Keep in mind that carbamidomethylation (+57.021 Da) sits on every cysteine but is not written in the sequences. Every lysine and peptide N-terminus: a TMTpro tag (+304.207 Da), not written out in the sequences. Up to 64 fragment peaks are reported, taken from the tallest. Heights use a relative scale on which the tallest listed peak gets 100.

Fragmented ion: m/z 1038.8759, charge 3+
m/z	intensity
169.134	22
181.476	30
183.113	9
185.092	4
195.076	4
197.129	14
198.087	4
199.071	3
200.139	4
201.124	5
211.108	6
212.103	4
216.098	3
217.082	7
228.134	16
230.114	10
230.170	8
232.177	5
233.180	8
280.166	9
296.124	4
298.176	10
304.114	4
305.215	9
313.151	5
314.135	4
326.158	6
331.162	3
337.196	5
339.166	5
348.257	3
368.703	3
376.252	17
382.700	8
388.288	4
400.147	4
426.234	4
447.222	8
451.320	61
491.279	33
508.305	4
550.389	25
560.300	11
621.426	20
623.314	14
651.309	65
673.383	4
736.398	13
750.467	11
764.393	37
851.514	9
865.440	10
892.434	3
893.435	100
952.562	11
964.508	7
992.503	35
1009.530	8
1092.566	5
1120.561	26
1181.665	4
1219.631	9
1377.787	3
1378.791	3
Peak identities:
| m/z | ion |
|---|---|
| 451.320 | y1 |
| 550.389 | y2 |
| 621.426 | y3 |
| 750.467 | y4 |
| 851.514 | y5 |
| 952.562 | y6 |
| 1181.665 | y8 |
| 1377.787 | y10 |
| 376.252 | b1 |
| 491.279 | b2 |
| 651.309 | b3 |
| 764.393 | b4 |
| 893.435 | b5 |
| 992.503 | b6 |
| 1120.561 | b7 |
| 1219.631 | b8 |
| 348.257 | a1 |
| 623.314 | a3 |
| 736.398 | a4 |
| 865.440 | a5 |
| 964.508 | a6 |
| 1092.566 | a7 |
| 169.134 | int. PV-CO |
| 183.113 | int. VT-H2O |
| 197.129 | int. PV |
| 198.087 | int. QS-H2O |
| 199.071 | int. DT-H2O |
| 200.139 | int. VQ-CO |
| 201.124 | int. VT |
| 212.103 | int. TQ-H2O |
| 216.098 | int. QS |
| 217.082 | int. DT |
| 228.134 | int. VQ |
| 230.114 | int. TQ |
| 280.166 | int. TPV-H2O |
| 296.124 | int. DTP-H2O |
| 298.176 | int. TPV |
| 304.114 | int. SDT |
| 313.151 | int. TQT-H2O |
| 314.135 | int. DTP |
| 331.162 | int. TQT |
| 426.234 | int. PVTQ |
| 305.215 | intact tag |
| 1378.791 | y10+i |
Ranking:
#1 ADCIEVQVQSSDTPVTQTTEAVK (confidence 99%)
Modified residues: only the fixed ones
Mass error: +0.4 ppm
Intensity explained: 83%
Cleavages seen: 16 of 22
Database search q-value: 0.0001
From protein: A-kinase anchor protein 12 (Akap12, Q9WTQ5)
Location: 1364-1386
Measured neutral mass: 3113.606 Da

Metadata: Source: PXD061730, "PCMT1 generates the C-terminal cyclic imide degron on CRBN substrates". Species listed for the study: Homo sapiens and Mus musculus. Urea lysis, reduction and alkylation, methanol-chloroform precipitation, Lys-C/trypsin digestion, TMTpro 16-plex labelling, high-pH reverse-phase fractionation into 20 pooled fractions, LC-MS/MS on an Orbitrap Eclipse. Sample conditions: run type: fraction series; material: hippocampus; tmt channels: wild type and Crbn knockout mice (4 each); fraction: 14. Cleavage enzyme: trypsin. Instrument and fragmentation method: Orbitrap Eclipse, HCD.